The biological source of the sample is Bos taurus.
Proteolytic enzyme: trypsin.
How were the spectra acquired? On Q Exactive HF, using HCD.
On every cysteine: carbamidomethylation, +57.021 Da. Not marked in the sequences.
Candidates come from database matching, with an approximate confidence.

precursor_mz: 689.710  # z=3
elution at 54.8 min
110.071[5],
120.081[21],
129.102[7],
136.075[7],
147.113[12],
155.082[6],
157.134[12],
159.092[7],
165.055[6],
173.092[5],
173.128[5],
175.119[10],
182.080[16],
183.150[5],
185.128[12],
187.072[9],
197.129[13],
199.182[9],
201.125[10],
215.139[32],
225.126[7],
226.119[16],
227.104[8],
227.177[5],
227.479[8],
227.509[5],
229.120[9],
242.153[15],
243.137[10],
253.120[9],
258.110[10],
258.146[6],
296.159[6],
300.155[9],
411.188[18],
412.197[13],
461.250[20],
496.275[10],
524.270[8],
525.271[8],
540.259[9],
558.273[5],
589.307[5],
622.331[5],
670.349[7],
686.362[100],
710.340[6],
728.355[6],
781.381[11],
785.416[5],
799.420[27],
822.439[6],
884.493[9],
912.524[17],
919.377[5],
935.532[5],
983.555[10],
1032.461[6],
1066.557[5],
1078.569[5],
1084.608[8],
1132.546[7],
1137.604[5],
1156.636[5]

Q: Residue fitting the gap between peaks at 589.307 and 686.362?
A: They sit 97.055 apart, and that matches proline (P) (residue mass 97.053).

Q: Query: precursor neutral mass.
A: 2066.108 Da [(m/z − 1.00728) × 3].

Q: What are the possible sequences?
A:
- EIADLGEALATAIIPQWQK, 0.99

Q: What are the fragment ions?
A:
m/z 129.102: y1-H2O
m/z 147.113: y1
m/z 155.082: int(AT-H2O)
m/z 157.134: int(IA-CO)
m/z 159.092: imm. W
m/z 173.092: int(AT)
m/z 185.128: int(IA)
m/z 187.072: int(AD)
m/z 199.182: int(II-CO)
m/z 201.125: int(DL-CO)
m/z 215.139: a2
m/z 225.126: b2-H2O
m/z 226.119: int(PQ)
m/z 227.177: int(II)
m/z 229.120: int(DL)
m/z 243.137: b2
m/z 258.110: int(GEA)
m/z 258.146: y2-NH3
m/z 296.159: b3-H2O
m/z 300.155: int(IAD)
m/z 411.188: b4-H2O
m/z 412.197: int(PQW)
m/z 461.250: y3
m/z 524.270: b5-H2O
m/z 540.259: int(PQWQ)
m/z 589.307: y4
m/z 686.362: y5
m/z 710.340: b7-H2O
m/z 728.355: b7
m/z 781.381: b8-H2O
m/z 912.524: y7
m/z 983.555: y8
m/z 1066.557: b11-H2O
m/z 1084.608: y9

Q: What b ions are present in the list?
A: b2 and b7.

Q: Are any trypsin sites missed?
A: None were missed.

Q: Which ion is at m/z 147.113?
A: The identity of the m/z 147.113 peak is y1: the last residue (K), charge 1+.